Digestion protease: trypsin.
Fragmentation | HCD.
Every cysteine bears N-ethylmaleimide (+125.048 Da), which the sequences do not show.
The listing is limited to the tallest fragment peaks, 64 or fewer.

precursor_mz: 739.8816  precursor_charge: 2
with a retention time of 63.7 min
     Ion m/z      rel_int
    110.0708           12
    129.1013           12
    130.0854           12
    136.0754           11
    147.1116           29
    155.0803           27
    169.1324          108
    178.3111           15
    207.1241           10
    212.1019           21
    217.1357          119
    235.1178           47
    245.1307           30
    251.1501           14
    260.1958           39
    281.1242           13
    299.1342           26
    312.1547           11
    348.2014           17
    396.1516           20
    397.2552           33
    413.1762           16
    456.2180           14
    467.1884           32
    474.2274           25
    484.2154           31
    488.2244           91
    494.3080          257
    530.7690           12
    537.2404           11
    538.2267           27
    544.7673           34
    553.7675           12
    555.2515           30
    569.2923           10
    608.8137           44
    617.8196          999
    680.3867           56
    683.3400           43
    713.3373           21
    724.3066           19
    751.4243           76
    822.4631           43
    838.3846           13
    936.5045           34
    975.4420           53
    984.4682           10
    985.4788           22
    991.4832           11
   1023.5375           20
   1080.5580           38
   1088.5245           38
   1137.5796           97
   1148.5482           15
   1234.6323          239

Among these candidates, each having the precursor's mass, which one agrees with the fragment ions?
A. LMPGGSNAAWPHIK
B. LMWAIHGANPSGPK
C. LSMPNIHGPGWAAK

LMPGGSNAAWPHIK, choice A. Count of matched b and y ions: 16 for A, 5 for B and 3 for C.

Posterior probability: 99%
Assignments: 110.07 (imm. H), 129.10 (y(1)-H2O+), 130.09 (y(1)-NH3+), 147.11 (y(1)+), 155.08 (PG internal), 207.12 (PH-CO internal), 212.10 (PGG internal), 217.14 (a(2)+), 235.12 (PH internal), 245.13 (b(2)+), 251.15 (HI internal), 260.20 (y(2)+), 299.13 (PGGS internal), 348.20 (PHI internal), 397.26 (y(3)+), 413.18 (PGGSN internal), 484.22 (PGGSNA internal), 494.31 (y(4)+), 569.29 (y(11)++), 608.81 (y(12)-H2O++), 617.82 (y(12)++), 680.39 (y(5)+), 683.34 (y(13)++), 751.42 (y(6)+), 822.46 (y(7)+), 936.50 (y(8)+), 1023.54 (y(9)+), 1080.56 (y(10)+), 1137.58 (y(11)+), 1234.63 (y(12)+)